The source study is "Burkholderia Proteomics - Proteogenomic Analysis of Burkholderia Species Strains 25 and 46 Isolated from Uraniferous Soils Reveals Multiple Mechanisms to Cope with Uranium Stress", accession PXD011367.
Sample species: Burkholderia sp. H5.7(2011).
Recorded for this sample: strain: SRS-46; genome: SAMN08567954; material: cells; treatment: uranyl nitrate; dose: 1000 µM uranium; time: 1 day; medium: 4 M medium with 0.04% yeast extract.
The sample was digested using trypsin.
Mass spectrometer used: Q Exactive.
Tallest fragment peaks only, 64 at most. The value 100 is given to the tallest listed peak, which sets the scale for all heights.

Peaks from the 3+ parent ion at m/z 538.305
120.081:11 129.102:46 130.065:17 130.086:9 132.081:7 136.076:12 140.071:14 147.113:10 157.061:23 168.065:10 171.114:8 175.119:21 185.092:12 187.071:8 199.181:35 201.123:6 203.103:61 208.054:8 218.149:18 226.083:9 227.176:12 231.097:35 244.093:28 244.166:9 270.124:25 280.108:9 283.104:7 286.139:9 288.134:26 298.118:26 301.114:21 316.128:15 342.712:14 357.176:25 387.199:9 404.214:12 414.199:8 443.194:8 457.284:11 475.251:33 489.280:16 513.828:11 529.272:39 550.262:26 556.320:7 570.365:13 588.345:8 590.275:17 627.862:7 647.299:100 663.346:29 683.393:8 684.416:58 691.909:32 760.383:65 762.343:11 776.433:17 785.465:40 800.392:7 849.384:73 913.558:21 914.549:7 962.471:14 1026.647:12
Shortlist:
1) TENELLKTPNLGRK | near certain, 99%
Modifications: none; Explained intensity: 31%; Precursor neutral mass: 1611.893 Da; Residues the ladder does not order: T1-E2, N3-E4, P9-R13
Fragment annotation:
mz,ion
203.103,a2
684.416,y6
129.102,y1-H2O
785.465,y7
231.097,b2
691.909,y12++
357.176,int. NEL
913.558,y8
342.712,y6++
570.365,y10++
1026.647,y9
513.828,y9++
457.284,y8++
147.113,y1
130.086,y1-NH3
683.393,y12-NH3++
Apparently also in the isolation window: DGQIIYPDR [z=2] - y1 175.119, b3 301.114, y3 387.199, b4 414.199, y4 550.262, y5 663.346, y6 776.433